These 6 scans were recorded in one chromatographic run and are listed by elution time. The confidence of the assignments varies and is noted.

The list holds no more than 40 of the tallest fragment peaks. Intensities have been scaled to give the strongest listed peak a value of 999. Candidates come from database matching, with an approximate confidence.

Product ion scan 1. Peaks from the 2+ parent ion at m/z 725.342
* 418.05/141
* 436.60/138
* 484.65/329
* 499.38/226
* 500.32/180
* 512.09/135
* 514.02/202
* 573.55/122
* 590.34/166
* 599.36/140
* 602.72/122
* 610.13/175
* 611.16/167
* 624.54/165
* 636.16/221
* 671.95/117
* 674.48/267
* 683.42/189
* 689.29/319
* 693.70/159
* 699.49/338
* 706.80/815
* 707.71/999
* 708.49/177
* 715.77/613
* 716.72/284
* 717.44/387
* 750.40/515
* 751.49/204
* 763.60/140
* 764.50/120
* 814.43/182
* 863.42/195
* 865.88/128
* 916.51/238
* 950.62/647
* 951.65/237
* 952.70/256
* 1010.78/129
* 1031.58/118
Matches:
* GEVNVSLGC[+57.0215]DGSVR as its M+1 isotope (fairly confident, 85%)
* another sequence or form (doubtful, 15%)
Mods: carbamidomethylation on C9; Monoisotopic mass: 1447.6725 Da; Share of listed intensity explained: 32%; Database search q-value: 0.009; Observed mass: 1448.669 Da (M+1 peak)
Peaks accounted for: y7 = 750.40; y8 = 863.42; y9 = 950.62; b5 = 499.38; b7 = 699.49; b9 = 916.51; b10 = 1031.58; precursor-H2O²⁺ = 715.77; y7 13C = 751.49; y9 13C = 951.65

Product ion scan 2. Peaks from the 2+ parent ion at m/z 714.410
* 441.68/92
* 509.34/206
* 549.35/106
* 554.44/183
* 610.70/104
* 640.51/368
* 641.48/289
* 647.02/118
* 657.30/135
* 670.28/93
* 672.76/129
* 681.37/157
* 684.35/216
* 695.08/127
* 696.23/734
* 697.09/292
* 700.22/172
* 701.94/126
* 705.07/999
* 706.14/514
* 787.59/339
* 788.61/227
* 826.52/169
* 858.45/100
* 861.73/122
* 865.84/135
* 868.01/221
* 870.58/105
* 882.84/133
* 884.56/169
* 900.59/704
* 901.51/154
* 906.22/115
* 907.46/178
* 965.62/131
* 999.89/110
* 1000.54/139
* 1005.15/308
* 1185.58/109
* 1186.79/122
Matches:
* KIVSVIFSYTNR as its M+1 isotope (tentative, 50%)
* KIVSVIFSYTN[+0.9840]R (doubtful, 15%)
* another sequence or form (doubtful, 35%)
The extra dalton could be deamidation or an isotope peak.
Observed mass: 1426.805 Da (M+1 peak)
Peaks accounted for (top candidate): y7 = 900.59; b6 or y5 = 640.51; b7 or y6 = 787.59; precursor-H2O²⁺ = 705.07; y7 13C = 901.51

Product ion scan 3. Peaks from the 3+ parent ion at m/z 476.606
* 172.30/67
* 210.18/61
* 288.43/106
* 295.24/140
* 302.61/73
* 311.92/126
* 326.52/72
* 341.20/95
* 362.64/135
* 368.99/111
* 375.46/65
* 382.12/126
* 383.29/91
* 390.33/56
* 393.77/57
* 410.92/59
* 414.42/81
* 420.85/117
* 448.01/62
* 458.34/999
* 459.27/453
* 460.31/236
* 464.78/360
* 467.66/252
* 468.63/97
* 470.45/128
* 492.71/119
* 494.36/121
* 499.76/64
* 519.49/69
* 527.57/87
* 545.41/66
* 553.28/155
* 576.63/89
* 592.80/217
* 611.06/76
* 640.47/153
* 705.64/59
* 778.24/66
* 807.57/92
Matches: none found
Observed mass: 1426.796 Da

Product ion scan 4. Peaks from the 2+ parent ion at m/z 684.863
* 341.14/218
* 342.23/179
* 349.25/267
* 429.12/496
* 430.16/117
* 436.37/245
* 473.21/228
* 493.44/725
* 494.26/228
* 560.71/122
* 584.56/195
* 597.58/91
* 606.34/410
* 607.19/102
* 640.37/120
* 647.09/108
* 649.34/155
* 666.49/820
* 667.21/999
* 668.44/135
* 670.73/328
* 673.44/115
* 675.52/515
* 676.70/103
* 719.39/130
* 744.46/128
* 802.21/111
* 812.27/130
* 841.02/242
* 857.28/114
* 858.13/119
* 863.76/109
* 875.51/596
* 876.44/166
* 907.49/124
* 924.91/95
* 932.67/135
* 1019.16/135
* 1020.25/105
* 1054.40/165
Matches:
* SLIM[+15.9949]STLLGSSSR as its M+1 isotope (confident, 99%)
Mods: oxidation on M4; Monoisotopic mass: 1366.7126 Da; Share of listed intensity explained: 45%; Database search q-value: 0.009; Observed mass: 1367.711 Da (M+1 peak)
Peaks accounted for: y3 = 349.25; y4 = 436.37; y5 = 493.44; y6 = 606.34; y7 = 719.39; y9 = 907.49; y10 = 1054.40; y11²⁺ = 584.56; b6 = 649.34; b8 = 875.51; b9 = 932.67; b7-H2O = 744.46; precursor-H2O²⁺ = 675.52; y5 13C = 494.26; y6 13C = 607.19; b8 13C = 876.44

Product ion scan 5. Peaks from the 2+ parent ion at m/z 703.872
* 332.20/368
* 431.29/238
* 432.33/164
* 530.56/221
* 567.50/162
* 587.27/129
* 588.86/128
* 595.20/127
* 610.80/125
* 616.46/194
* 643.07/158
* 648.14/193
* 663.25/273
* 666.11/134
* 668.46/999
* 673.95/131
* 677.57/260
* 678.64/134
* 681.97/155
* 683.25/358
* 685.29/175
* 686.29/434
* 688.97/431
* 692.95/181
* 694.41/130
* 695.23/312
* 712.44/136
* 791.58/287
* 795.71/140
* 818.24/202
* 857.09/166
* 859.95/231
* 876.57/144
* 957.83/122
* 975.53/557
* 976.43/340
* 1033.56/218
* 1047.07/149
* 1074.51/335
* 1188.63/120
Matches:
* DASVELNFVVNAK as its M+1 isotope (confident, 99%)
Mods: none; Monoisotopic mass: 1404.7249 Da; Share of listed intensity explained: 40%; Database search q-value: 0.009; Observed mass: 1405.729 Da (M+1 peak)
Peaks accounted for: y3 = 332.20; y4 = 431.29; y5 = 530.56; y6 = 677.57; y7 = 791.58; y9 = 1033.56; b8 = 876.57; b9 = 975.53; b10 = 1074.51; b11 = 1188.63; b7-NH3 = 712.44; precursor-H2O²⁺ = 694.41; precursor-NH3²⁺ = 695.23; y6 13C = 678.64; b9 13C = 976.43

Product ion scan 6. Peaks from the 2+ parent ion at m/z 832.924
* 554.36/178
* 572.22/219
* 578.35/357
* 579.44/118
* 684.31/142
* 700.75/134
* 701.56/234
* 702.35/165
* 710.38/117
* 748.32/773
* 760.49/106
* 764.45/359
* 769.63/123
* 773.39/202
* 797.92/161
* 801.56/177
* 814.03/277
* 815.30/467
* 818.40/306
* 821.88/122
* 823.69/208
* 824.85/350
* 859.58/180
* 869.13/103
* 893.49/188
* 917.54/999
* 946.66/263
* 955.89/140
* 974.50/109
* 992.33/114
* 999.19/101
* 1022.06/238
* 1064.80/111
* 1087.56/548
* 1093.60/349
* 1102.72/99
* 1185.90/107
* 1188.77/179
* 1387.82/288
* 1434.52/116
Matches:
* VNAASEFVVGLTGAASAT (fairly confident, 90%)
Mods: none; Monoisotopic mass: 1663.8417 Da; Share of listed intensity explained: 55%; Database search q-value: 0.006; Observed mass: 1663.833 Da
Peaks accounted for: y7 = 578.35; y9 = 748.32; y11 = 946.66; y12 = 1093.60; b6 = 572.22; b8 = 818.40; b9 = 917.54; b10 = 974.50; b11 = 1087.56; b12 = 1188.77; b15 = 1387.82; b6-H2O = 554.36; b8-NH3 = 801.56; precursor-NH3²⁺ = 824.85; y7 13C = 579.44

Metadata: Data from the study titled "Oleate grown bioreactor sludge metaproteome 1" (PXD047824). The sample: organism: bioreactor sludge microbial community; material: anaerobic bioreactor sludge; treatment: oleate (C18:1); medium: oleate; extract: SDS-PAGE gel fraction, trypsin digest; method: nanoLC-MS/MS, LTQ-Orbitrap. Proteins were proteolysed with trypsin. These are CID spectra. Expect fragment mass errors of up to 0.5 m/z.